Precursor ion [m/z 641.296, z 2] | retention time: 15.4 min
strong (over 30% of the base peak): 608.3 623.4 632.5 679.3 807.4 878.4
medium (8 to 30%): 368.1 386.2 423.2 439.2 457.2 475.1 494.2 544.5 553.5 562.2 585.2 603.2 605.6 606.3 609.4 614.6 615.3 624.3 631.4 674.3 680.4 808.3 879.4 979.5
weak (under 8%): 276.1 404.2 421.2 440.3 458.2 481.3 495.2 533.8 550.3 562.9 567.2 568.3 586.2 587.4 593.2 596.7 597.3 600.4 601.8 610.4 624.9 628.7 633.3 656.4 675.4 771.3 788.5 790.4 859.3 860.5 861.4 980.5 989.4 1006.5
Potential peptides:
* ASGSTAQANAM[Oxidation]TR	0.99
Molecular formula: C48H84N18O21S
Matched intensity: 64%
Cleavages seen: 10 of 12
Source protein: Phosphate-binding protein PstS 3 (pstS3, P9WGT7)
Taxon: Mycobacterium tuberculosis
Measured neutral mass: 1280.577 Da
Residues the ladder does not order: A1-S2, T12-R13
Peak identities: 276.1 is y2 | 423.2 is y3 | 494.2 is y4 | 608.3 is y5 | 679.3 is y6 | 807.4 is y7 | 878.4 is y8 | 979.5 is y9 | 533.8 is y10(2+) | 562.2 is y11(2+) | 404.2 is b5 | 475.1 is b6 | 603.2 is b7 | 674.3 is b8 | 788.5 is b9 | 859.3 is b10 | 1006.5 is b11 | 790.4 is y7-NH3 | 861.4 is y8-NH3 | 386.2 is b5-H2O | 457.2 is b6-H2O | 585.2 is b7-H2O | 656.4 is b8-H2O | 771.3 is b9-NH3 | 989.4 is b11-NH3 | 632.5 is prec-H2O(2+) | 458.2 is b6-H2O iso1 | 495.2 is y4 iso1 | 609.4 is y5 iso1 | 675.4 is b8 iso1 | 680.4 is y6 iso1 | 808.3 is y7 iso1 | 879.4 is y8 iso1 | 980.5 is y9 iso1

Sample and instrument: The sample originates from Mycobacterium tuberculosis variant bovis BCG. For digestion, trypsin was used. The mass spectrometer used for acquisition was LTQ Orbitrap Velos Pro. Expect fragment mass errors of up to 0.5 m/z.